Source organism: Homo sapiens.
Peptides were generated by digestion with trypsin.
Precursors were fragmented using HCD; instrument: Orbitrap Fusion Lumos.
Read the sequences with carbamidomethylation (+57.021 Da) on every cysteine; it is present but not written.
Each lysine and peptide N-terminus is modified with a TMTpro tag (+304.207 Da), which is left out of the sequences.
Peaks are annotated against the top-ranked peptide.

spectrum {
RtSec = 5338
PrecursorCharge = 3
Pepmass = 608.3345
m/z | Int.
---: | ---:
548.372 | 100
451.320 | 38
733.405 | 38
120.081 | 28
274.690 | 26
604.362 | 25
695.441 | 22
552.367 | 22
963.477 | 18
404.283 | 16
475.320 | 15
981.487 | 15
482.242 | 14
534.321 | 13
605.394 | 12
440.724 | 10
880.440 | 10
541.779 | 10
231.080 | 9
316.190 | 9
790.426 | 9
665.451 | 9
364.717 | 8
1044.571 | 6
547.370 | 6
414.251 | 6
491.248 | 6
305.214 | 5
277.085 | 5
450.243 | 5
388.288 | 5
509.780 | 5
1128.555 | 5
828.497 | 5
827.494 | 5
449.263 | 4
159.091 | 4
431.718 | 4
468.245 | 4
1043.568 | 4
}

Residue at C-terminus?
Lysine, K.

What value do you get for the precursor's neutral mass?
From (m/z − 1.00728) × 3 we get 1821.982 Da.

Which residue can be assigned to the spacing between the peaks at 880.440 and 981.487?
For a gap of 101.047, the match is threonine (T), with residue mass 101.048.

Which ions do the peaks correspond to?
y1 451.32; y2 548.37; y2++ 274.69; y3 695.44; b1 404.28; b2 475.32; b3 604.36; b4 733.41; b5 880.44; b6 981.49; b7 1128.56; b6-H2O 963.48; int(EM[Oxidation]) 277.09; F immonium 120.08; tag ion 305.21

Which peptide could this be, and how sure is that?
1. VAEEM[Oxidation]TFFPK | very high, 99%

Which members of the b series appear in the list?
b1, b2, b3, b4, b5, b6 and b7.